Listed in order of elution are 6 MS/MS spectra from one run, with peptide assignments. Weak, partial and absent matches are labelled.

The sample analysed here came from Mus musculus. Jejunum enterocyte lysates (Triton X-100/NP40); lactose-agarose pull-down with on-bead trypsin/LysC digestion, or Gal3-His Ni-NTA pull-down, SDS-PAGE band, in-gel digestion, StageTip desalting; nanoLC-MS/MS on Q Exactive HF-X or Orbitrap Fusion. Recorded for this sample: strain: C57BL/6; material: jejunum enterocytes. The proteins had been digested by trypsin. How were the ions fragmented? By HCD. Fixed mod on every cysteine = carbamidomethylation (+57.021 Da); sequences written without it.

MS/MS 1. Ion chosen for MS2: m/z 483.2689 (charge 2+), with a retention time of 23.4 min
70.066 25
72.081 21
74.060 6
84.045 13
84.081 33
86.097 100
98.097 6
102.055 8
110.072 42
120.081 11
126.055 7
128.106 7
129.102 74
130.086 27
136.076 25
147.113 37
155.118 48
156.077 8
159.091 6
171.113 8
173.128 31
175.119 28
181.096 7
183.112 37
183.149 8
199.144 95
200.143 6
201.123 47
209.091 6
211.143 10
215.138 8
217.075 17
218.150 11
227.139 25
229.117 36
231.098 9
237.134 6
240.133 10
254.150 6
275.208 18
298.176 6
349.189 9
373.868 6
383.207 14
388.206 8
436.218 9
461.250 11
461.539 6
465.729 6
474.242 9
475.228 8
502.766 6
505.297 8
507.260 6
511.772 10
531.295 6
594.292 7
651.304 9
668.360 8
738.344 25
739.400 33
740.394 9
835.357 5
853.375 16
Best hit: (+26)-TVAYTEKK (confidence 0.55)
Fragment matches: 199.144 a2, 129.102 y1-H2O, 147.113 y1, 84.081 Imm-K-NH3, 739.400 y6, 130.086 y1-NH3, 136.076 Imm-Y, 227.139 b2, 72.081 Imm-V, 275.208 y2, 84.045 Imm-E-H2O, 102.055 Imm-E, 505.297 y4, 668.360 y5, 298.176 b3, 74.060 Imm-T

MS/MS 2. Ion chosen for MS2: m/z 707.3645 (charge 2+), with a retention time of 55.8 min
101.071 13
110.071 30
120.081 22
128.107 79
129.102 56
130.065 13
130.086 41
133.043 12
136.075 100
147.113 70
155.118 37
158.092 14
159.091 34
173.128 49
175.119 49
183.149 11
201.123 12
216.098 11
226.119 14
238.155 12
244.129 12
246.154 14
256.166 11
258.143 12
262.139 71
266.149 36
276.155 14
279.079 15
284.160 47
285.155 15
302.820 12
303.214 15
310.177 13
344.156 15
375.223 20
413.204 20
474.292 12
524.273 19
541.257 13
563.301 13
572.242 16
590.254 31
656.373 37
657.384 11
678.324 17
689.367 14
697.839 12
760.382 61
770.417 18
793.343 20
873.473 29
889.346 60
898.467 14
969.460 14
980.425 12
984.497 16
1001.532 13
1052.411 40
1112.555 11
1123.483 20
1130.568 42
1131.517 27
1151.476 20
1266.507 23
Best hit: (ac)-LQEQLGNDVVEK (confidence 0.85)
Modifications: acetylation on the N-terminus; Error: -0.2 ppm; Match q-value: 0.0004; From protein: Phosphomannomutase 2 (Pmm2, Q9Z2M7); Residues the ladder does not order: L1-Q2, G6-D8
Fragment matches: 128.107 a1, 147.113 y1, 760.382 y7, 129.102 y1-H2O, 284.160 b2, 1130.568 y10, 130.086 y1-NH3, 266.149 b2-H2O, 873.473 y8, 375.223 y3, 413.204 b3, 984.497 y9-NH3, 285.155 LGN internal, 276.155 y2, 101.071 Imm-Q, 541.257 b4, 1001.532 y9, 258.143 y2-H2O, 474.292 y4, 1112.555 y10-H2O, 256.166 a2

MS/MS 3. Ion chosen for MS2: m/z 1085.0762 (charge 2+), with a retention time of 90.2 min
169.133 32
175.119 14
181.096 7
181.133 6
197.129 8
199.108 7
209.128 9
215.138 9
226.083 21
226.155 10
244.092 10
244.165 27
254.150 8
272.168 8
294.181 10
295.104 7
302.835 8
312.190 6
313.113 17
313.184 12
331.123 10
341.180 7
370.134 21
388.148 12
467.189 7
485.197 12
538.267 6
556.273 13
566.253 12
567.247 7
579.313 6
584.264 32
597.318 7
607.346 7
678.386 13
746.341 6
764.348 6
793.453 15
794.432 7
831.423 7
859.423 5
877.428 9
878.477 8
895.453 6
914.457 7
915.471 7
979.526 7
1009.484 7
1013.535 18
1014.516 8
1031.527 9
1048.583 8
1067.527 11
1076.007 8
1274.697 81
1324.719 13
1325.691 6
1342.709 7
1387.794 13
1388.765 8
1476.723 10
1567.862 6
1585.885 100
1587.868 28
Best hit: (ac)-NSSGPVPTLPEGITVAYTVPK (confidence 0.75)
Fragment matches: 1585.885 y15, 1274.697 y12, 584.264 b6, 169.133 PV-CO internal, 244.165 y2, 226.083 b2-H2O, 370.134 b4-H2O, 313.113 b3-H2O, 793.453 y15++, 1387.794 y13, 556.273 a6, 678.386 y6, 485.197 b5, 388.148 b4, 566.253 b6-H2O, 331.123 b3, 244.092 b2, 294.181 PVP internal, 226.155 y2-H2O, 215.138 TL internal, 877.428 b9-H2O, 254.150 GPV internal, 197.129 PV internal, 181.096 PT-H2O internal, 467.189 b5-H2O, 199.108 PT internal, 567.247 b6-NH3, 607.346 y5, 341.180 SGPV internal, 312.190 PTL internal, 895.453 b9, 1567.862 y15-H2O, 764.348 b8-H2O

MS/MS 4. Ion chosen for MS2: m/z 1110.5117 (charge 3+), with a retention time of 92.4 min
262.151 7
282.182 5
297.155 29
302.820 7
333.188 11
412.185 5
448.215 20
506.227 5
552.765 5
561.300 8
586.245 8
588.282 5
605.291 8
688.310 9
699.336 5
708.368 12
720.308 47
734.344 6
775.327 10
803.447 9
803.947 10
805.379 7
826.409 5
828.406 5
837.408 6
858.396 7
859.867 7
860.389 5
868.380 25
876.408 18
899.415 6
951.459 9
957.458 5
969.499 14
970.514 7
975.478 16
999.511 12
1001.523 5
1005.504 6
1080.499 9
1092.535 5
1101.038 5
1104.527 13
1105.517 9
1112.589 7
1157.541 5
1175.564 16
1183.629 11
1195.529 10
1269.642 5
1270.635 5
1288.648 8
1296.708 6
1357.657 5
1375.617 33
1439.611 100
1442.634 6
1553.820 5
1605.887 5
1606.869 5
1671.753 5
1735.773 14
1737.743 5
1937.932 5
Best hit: YRFLSNGHVTIPGQQDKDMFQETMEAMR (confidence 0.35)
Fragment matches: 720.308 y6-H2O, 1375.617 y24++, 975.478 b8, 1104.527 parent-H2O+++, 957.458 b8-H2O

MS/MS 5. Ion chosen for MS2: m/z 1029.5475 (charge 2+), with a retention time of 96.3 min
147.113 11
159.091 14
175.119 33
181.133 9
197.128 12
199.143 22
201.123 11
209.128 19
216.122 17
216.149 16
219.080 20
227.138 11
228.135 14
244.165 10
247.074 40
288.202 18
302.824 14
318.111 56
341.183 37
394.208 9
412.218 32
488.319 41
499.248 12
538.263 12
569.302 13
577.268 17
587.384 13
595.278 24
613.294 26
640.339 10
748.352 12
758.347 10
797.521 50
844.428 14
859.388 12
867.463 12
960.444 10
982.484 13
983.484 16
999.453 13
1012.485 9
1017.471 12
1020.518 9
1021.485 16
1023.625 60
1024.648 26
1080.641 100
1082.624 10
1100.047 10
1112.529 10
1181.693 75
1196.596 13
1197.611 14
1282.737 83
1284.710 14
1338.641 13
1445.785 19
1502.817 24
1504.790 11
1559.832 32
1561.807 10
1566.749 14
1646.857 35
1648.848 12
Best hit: (ac)-ALGGASGGYTTGPEPLVSLLR (confidence 0.60)
Fragment matches: 1080.641 y10, 1282.737 y12, 1181.693 y11, 1023.625 y9, 797.521 y7, 488.319 y4, 341.183 b4, 1646.857 y16, 175.119 y1, 412.218 b5, 1559.832 y15, 613.294 b8, 595.278 b8-H2O, 1502.817 y14, 199.143 a2, 209.128 b2-H2O, 1445.785 y13, 288.202 y2, 228.135 LGG internal, 587.384 y5, 1017.471 b12-H2O, 859.388 b10-H2O, 499.248 b6, 538.263 b7-H2O, 201.123 SL internal, 227.138 b2, 758.347 b9-H2O, 960.444 b11-H2O, 394.208 b5-H2O

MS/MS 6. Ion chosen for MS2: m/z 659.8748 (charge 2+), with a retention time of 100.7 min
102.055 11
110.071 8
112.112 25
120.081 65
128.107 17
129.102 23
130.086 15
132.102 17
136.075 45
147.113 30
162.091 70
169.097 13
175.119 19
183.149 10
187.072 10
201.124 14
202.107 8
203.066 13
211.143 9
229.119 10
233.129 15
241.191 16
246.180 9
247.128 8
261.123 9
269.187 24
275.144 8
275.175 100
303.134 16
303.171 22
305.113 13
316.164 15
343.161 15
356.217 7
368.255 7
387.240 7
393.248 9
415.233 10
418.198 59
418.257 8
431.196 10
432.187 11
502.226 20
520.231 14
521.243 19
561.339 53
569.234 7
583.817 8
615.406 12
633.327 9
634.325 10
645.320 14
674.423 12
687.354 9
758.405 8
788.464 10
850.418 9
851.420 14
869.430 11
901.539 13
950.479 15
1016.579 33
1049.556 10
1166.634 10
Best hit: (+26)-IYDLNIPAFVK (confidence 0.90)
Modifications: an acetaldehyde adduct on the N-terminus; Error: +1.3 ppm; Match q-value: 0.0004; From protein: Cytoplasmic protein NCK2 (Nck2, O55033); Residues the ladder does not order: I1-Y2, P7-A8
Fragment matches: 275.175 a2, 120.081 Imm-F, 418.198 b3, 561.339 y5, 136.075 Imm-Y, 1016.579 y9, 147.113 y1, 112.112 a1, 129.102 y1-H2O, 303.171 b2, 316.164 PAF internal, 343.161 DLN internal, 130.086 y1-NH3, 645.320 b5, 201.124 DL-CO internal, 169.097 PA internal, 901.539 y8, 674.423 y6, 183.149 IP-CO internal, 229.119 DL internal, 788.464 y7, 415.233 PAFV internal, 246.180 y2, 211.143 IP internal, 393.248 y3, 758.405 b6